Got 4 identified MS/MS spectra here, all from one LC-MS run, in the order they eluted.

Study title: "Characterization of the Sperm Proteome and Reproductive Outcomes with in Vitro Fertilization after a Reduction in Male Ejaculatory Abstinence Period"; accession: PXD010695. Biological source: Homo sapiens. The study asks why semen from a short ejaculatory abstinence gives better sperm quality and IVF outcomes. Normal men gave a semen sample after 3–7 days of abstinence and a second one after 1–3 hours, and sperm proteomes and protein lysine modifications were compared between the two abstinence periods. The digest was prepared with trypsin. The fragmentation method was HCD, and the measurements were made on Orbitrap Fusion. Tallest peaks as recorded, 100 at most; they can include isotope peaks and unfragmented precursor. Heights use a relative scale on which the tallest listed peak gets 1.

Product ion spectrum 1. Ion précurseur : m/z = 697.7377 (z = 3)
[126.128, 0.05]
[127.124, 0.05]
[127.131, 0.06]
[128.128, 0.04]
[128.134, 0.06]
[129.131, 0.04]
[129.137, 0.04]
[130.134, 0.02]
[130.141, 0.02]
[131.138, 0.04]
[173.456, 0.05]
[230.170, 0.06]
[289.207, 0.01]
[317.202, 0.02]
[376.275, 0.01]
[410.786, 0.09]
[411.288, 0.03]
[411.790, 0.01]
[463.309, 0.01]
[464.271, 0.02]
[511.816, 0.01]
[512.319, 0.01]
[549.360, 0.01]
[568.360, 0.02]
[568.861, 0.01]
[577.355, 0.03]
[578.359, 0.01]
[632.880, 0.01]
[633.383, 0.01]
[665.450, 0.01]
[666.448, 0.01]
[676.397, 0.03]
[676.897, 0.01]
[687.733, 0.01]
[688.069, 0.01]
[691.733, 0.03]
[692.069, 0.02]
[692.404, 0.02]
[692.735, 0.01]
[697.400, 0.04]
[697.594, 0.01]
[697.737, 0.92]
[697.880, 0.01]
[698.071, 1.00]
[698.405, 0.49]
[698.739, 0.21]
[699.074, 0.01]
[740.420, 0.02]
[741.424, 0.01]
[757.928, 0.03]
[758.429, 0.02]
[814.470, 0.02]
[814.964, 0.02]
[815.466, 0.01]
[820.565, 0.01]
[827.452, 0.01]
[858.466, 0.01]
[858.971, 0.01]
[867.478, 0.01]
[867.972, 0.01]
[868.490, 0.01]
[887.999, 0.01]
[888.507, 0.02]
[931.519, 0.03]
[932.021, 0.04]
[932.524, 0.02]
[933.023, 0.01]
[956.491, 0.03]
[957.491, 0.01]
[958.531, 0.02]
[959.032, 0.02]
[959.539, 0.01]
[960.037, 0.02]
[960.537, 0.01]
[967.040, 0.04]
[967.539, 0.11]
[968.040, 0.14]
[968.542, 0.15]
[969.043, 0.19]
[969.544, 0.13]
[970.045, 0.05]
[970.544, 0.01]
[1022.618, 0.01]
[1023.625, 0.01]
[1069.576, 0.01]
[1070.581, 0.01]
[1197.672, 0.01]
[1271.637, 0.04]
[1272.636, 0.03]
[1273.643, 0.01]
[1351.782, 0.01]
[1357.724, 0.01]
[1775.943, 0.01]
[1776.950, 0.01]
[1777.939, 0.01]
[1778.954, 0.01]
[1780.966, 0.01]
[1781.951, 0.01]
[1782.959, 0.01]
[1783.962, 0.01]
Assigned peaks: 376.275 is y_1 +K(tmt), 463.309 is y_2 +S, 820.565 is y_3 +K(tmt), 410.786 is y_3^2+, 317.202 is b_1 +(tmt)-S, 464.271 is b_2 +F, 577.355 is b_3 +L, 740.420 is b_4 +Y, 827.452 is b_5 +S, 956.491 is b_6 +E, 1069.576 is b_7 +L, 289.207 is a_1, 549.360 is a_3, 691.733 is parent-NH3^3+, 230.170 is cleaved tag, 126.128 is reporter ion, 127.124 is reporter ion, 127.131 is reporter ion, 128.128 is reporter ion, 128.134 is reporter ion, 129.131 is reporter ion, 129.137 is reporter ion, 130.134 is reporter ion, 130.141 is reporter ion, 131.138 is reporter ion, 411.288 is y_3^2+ 13C, 411.790 is y_3^2+ 13C2, 578.359 is b_3 13C, 692.069 is parent-NH3^3+ 13C, 692.404 is parent-NH3^3+ 13C2, 692.735 is parent-NH3^3+ 13C3, 741.424 is b_4 13C, 957.491 is b_6 13C, 1070.581 is b_7 13C
Proposed peptides:
- (tmt)-SFLYSELSNK(tmt)SK(tmt) isolated at M+1 (strong)

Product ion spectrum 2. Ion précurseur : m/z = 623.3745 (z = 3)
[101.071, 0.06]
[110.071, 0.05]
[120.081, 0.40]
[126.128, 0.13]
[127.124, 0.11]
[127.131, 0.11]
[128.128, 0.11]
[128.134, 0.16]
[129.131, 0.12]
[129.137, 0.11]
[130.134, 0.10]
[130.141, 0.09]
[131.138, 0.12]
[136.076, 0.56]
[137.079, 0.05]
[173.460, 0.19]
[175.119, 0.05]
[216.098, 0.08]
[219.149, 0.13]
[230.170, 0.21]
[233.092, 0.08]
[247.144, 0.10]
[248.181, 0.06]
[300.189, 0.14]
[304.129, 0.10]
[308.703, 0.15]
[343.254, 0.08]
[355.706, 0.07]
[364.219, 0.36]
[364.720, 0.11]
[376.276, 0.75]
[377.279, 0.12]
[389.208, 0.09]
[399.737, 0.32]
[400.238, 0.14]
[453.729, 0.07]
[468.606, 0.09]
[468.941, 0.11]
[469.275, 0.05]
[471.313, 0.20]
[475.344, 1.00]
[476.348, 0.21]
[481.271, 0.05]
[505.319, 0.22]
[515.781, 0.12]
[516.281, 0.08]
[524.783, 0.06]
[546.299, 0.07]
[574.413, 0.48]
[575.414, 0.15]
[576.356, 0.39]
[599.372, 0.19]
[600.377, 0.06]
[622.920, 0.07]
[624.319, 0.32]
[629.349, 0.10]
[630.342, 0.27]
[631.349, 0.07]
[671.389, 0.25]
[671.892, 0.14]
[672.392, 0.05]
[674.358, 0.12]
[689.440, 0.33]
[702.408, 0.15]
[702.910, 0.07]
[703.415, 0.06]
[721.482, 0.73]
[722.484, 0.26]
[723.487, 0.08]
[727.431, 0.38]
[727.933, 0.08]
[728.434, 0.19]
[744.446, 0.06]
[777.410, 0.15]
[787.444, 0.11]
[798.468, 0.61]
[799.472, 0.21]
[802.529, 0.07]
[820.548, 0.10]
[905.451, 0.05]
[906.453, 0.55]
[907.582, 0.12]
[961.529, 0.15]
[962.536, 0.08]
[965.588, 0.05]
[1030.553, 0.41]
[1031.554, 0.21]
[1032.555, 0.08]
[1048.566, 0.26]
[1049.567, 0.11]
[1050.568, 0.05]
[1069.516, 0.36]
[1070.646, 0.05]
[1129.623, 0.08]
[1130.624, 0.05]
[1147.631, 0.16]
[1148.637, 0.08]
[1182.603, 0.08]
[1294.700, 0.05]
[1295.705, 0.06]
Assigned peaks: 376.276 is y_1 +K(tmt), 475.344 is y_2 +V, 574.413 is y_3 +V, 721.482 is y_4 +F, 820.548 is y_5 +V, 907.582 is y_6 +S, 1070.646 is y_7 +Y, 343.254 is b_1 +(tmt)-L, 471.313 is b_2 +Q, 599.372 is b_3 +Q, 727.431 is b_4 +Q, 798.468 is b_5 +A, 961.529 is b_6 +Y, 1048.566 is b_7 +S, 1147.631 is b_8 +V, 1294.700 is b_9 +F, 1030.553 is b_7-H2O, 1129.623 is b_8-H2O, 219.149 is internal VF-CO, 247.144 is internal VF, 101.071 is immonium Q, 120.081 is immonium F, 136.076 is immonium Y, 230.170 is cleaved tag, 126.128 is reporter ion, 127.124 is reporter ion, 127.131 is reporter ion, 128.128 is reporter ion, 128.134 is reporter ion, 129.131 is reporter ion, 129.137 is reporter ion, 130.134 is reporter ion, 130.141 is reporter ion, 131.138 is reporter ion, 137.079 is immonium Y 13C, 377.279 is y_1 13C, 476.348 is y_2 13C, 575.414 is y_3 13C, 600.377 is b_3 13C, 722.484 is y_4 13C, 723.487 is y_4 13C2, 728.434 is b_4 13C, 799.472 is b_5 13C, 962.536 is b_6 13C, 1031.554 is b_7-H2O 13C, 1032.555 is b_7-H2O 13C2, 1049.567 is b_7 13C, 1050.568 is b_7 13C2, 1130.624 is b_8-H2O 13C, 1148.637 is b_8 13C, 1295.705 is b_9 13C
Proposed peptides:
- (tmt)-LQQQAYSVFVVK(tmt) (very strong)

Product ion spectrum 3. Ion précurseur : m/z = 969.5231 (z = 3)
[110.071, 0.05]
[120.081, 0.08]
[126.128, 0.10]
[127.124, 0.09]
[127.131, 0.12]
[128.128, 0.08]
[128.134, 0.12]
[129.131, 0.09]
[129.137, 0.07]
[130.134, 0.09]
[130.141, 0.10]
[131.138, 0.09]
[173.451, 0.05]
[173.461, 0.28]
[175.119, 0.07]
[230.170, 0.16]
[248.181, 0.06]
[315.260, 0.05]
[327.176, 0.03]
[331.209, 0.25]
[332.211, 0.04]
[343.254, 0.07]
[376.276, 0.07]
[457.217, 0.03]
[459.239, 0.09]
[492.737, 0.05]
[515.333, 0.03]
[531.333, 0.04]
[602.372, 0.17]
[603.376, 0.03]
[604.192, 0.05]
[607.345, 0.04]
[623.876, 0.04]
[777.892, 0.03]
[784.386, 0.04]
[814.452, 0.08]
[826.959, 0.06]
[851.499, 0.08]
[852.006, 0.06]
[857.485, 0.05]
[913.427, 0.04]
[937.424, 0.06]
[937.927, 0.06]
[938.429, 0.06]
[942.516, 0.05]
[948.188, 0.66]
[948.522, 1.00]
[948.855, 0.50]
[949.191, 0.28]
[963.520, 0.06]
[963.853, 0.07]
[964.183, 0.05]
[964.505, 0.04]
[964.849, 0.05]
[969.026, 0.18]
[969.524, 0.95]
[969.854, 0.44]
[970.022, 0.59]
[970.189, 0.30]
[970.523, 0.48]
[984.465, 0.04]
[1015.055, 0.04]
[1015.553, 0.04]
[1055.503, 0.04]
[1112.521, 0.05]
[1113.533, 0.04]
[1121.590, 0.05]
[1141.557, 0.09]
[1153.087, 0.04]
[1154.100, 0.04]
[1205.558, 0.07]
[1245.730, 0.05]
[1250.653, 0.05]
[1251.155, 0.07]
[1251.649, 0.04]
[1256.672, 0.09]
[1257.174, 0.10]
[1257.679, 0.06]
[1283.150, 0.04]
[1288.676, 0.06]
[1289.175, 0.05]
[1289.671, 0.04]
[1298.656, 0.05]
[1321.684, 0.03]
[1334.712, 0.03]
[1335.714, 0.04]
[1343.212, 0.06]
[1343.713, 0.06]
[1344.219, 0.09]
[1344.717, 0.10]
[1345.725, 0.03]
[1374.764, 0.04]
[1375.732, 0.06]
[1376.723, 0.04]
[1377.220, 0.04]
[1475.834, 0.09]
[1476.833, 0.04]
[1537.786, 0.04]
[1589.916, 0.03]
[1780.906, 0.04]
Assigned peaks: 175.119 is y_1 +R, 331.209 is y_3 +GV, 515.333 is y_7^2+, 1245.730 is y_9 +SE, 1374.764 is y_10 +E, 1475.834 is y_11 +T, 851.499 is y_13^2+ +IL, 1153.087 is y_18^2+, 343.254 is b_1 +(tmt)-I, 531.333 is b_3 +TS, 602.372 is b_4 +A, 814.452 is b_6 +PD, 1205.558 is b_9 +M(ox)ED, 1288.676 is b_19^2+, 1141.557 is b_9-CH4SO, 315.260 is a_1, 948.188 is parent-CH4SO^3+, 963.520 is parent-H2O^3+, 969.524 is parent^3+, 604.192 is internal PDM(ox)ED, 230.170 is cleaved tag, 126.128 is reporter ion, 127.124 is reporter ion, 127.131 is reporter ion, 128.128 is reporter ion, 128.134 is reporter ion, 129.131 is reporter ion, 129.137 is reporter ion, 130.134 is reporter ion, 130.141 is reporter ion, 131.138 is reporter ion, 332.211 is y_3 13C, 603.376 is b_4 13C, 852.006 is y_13^2+ 13C, 948.522 is parent-CH4SO^3+ 13C, 948.855 is parent-CH4SO^3+ 13C2, 949.191 is parent-CH4SO^3+ 13C3, 963.853 is parent-H2O^3+ 13C, 964.183 is parent-H2O^3+ 13C2, 969.854 is parent^3+ 13C, 970.189 is parent^3+ 13C2, 970.523 is parent^3+ 13C3, 1289.175 is b_19^2+ 13C, 1289.671 is b_19^2+ 13C2, 1476.833 is y_11 13C
Proposed peptides:
- (tmt)-ITSAPDM(ox)EDILTESEIK(tmt)LDGVR (very strong)

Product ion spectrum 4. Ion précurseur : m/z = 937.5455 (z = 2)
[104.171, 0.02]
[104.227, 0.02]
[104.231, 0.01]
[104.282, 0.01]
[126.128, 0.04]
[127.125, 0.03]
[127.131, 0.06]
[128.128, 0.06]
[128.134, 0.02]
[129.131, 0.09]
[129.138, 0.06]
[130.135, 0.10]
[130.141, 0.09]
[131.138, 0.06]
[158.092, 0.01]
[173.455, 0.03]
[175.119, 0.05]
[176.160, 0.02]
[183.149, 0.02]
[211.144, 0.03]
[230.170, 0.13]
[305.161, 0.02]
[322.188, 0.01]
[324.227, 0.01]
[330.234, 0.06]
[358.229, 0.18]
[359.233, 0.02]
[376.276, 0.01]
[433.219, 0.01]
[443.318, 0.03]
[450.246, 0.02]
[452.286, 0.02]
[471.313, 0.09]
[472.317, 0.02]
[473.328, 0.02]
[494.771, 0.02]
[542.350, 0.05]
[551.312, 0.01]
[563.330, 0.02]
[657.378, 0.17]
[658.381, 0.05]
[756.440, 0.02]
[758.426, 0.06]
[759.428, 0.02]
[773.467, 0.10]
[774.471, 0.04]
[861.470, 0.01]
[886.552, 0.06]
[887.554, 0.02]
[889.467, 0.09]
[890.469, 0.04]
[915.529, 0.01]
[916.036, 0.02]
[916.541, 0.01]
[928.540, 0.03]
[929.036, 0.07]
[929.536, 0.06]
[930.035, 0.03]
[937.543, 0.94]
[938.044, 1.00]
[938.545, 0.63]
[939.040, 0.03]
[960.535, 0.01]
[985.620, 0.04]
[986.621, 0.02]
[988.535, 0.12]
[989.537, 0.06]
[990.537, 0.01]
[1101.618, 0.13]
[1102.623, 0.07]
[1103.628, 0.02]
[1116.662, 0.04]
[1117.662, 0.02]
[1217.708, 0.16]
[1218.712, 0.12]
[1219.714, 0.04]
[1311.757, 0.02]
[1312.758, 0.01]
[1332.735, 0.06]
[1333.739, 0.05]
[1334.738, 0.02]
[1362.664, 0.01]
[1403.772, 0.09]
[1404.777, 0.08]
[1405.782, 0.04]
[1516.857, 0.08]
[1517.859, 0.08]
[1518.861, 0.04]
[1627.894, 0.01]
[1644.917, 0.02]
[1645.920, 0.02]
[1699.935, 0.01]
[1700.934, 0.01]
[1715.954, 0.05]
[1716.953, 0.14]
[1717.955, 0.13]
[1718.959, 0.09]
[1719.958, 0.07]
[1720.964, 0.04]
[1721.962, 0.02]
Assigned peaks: 175.119 is y_1 +R, 322.188 is y_2 +F, 450.246 is y_3 +Q, 563.330 is y_4 +I, 773.467 is y_6 +PI, 886.552 is y_7 +L, 985.620 is y_8 +V, 1116.662 is y_9 +M, 1217.708 is y_10 +T, 1332.735 is y_11 +D, 1403.772 is y_12 +A, 1516.857 is y_13 +L, 358.229 is b_1 +(tmt)-Q, 471.313 is b_2 +L, 542.350 is b_3 +A, 657.378 is b_4 +D, 758.426 is b_5 +T, 889.467 is b_6 +M, 988.535 is b_7 +V, 1101.618 is b_8 +L, 1311.757 is b_10 +PI, 158.092 is y_1-NH3, 305.161 is y_2-NH3, 433.219 is y_3-NH3, 756.440 is y_6-NH3, 330.234 is a_1, 443.318 is a_2, 861.470 is a_6, 960.535 is a_7, 928.540 is parent-H2O^2+, 929.036 is parent-NH3^2+, 937.543 is parent^2+, 183.149 is internal LP-CO, 211.144 is internal LP, 324.227 is internal LPI, 452.286 is internal PIIQ, 230.170 is cleaved tag, 126.128 is reporter ion, 127.125 is reporter ion, 127.131 is reporter ion, 128.128 is reporter ion, 128.134 is reporter ion, 129.131 is reporter ion, 129.138 is reporter ion, 130.135 is reporter ion, 130.141 is reporter ion, 131.138 is reporter ion, 359.233 is b_1 13C, 472.317 is b_2 13C, 658.381 is b_4 13C, 759.428 is b_5 13C, 774.471 is y_6 13C, 887.554 is y_7 13C, 890.469 is b_6 13C, 929.536 is parent-NH3^2+ 13C, 930.035 is parent-NH3^2+ 13C2, 938.044 is parent^2+ 13C, 938.545 is parent^2+ 13C2, 939.040 is parent^2+ 13C3, 986.621 is y_8 13C, 989.537 is b_7 13C, 990.537 is b_7 13C2, 1102.623 is b_8 13C, 1103.628 is b_8 13C2, 1117.662 is y_9 13C, 1218.712 is y_10 13C, 1219.714 is y_10 13C2, 1312.758 is b_10 13C, 1333.739 is y_11 13C, 1334.738 is y_11 13C2, 1404.777 is y_12 13C, 1405.782 is y_12 13C2, 1517.859 is y_13 13C, 1518.861 is y_13 13C2
Proposed peptides:
- (tmt)-QLADTMVLPIIQFR (very strong)